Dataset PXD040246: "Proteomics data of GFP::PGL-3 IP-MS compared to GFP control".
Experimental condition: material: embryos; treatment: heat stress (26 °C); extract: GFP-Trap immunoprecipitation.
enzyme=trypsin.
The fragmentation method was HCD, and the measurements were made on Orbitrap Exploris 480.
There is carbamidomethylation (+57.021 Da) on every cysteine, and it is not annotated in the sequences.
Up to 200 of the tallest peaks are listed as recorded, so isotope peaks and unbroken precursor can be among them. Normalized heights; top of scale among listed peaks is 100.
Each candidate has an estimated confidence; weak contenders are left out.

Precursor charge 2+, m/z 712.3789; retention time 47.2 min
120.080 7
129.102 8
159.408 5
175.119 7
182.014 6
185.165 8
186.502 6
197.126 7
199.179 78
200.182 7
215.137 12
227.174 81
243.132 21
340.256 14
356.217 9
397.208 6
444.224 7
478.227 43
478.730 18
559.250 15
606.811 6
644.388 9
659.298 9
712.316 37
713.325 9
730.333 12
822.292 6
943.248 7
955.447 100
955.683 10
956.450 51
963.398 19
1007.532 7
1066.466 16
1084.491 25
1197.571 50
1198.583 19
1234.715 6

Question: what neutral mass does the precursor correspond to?
1422.743 Da, from (m/z − 1.00728) × 2.

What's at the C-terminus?
Lysine, symbol K.

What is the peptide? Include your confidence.
LIIEPQAFDSYK
Probability: 0.99

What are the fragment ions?
F immonium = 120.080 | y1-H2O = 129.102 | a2 = 199.179 | a2 isotope = 200.182 | int(IE-CO) = 215.137 | b2 = 227.174 | int(IE) = 243.132 | b3 = 340.256 | int(IIE) = 356.217 | y3 = 397.208 | int(PQAF) = 444.224 | y8(2+) = 478.227 | y8(2+) isotope = 478.730 | int(PQAFD) = 559.250 | y5 = 659.298 | y6 = 730.333 | y8 = 955.447 | y8 isotope = 956.450 | y9-H2O = 1066.466 | y9 = 1084.491 | y10 = 1197.571 | y10 isotope = 1198.583

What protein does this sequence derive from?
Probable RNA methyltransferase Y17G7B.18 (Y17G7B.18, Q9U2R0), residues 295 to 306.

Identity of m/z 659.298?
The ion y5 gives the peak at m/z 659.298; it corresponds to the last 5 residues (FDSYK), charge 1+.

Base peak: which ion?
The signal at m/z 955.447 is annotated y8: the last 8 residues (PQAFDSYK), charge 1+.

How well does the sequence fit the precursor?
Calculated m/z: 712.3770; error: +2.6 ppm.